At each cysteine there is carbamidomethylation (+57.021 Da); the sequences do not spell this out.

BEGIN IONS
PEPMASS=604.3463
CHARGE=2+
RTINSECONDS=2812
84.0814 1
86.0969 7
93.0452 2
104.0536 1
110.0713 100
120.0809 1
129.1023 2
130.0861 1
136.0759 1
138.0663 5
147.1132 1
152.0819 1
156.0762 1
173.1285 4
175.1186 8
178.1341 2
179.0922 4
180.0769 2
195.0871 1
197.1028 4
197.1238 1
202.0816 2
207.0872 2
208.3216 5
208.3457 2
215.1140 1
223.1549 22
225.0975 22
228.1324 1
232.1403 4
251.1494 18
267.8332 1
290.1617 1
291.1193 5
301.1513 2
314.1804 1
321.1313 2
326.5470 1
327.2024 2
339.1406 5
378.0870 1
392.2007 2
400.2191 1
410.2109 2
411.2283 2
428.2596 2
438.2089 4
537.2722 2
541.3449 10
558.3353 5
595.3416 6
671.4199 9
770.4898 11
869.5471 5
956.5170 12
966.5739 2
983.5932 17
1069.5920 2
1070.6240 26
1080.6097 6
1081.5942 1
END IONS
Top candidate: HSNVVINLVGR
Confidence: 99%
Other possibilities: -
Formula: C52H90N18O15; Monoisotopic mass: 1206.6833 Da; Matched intensity: 67%; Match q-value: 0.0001; Protein match: NADH dehydrogenase [ubiquinone] 1 alpha subcomplex subunit 9, mitochondrial (NDUFA9, A0ABI7ZGA4); Location: 128-138; Species: Felis catus; Precursor neutral mass: 1206.678 Da
Fragment assignments: 86.10 immonium L/I | 110.07 immonium H | 175.12 y1 | 197.10 a2 | 202.08 int SN | 207.09 b2-H2O | 215.11 y2-NH3 | 225.10 b2 | 228.13 int IN | 232.14 y2 | 301.15 int SNV | 314.18 y3-NH3 | 321.13 b3-H2O | 327.20 int VIN | 339.14 b3 | 400.22 int SNVV | 410.21 a4 | 438.21 b4 | 537.27 b5 | 558.34 y5 | 595.34 parent-H2O 2+ | 671.42 y6 | 770.49 y7 | 869.55 y8 | 966.57 y9-NH3 | 983.59 y9 | 1070.62 y10

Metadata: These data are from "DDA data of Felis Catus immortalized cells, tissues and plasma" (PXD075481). Sample source (organism): Felis catus. Conditions of this sample: material: brain tissue; health: healthy. Enzyme used for proteolysis: trypsin. The measurements used Q Exactive HF as the mass spectrometer and HCD for fragmentation.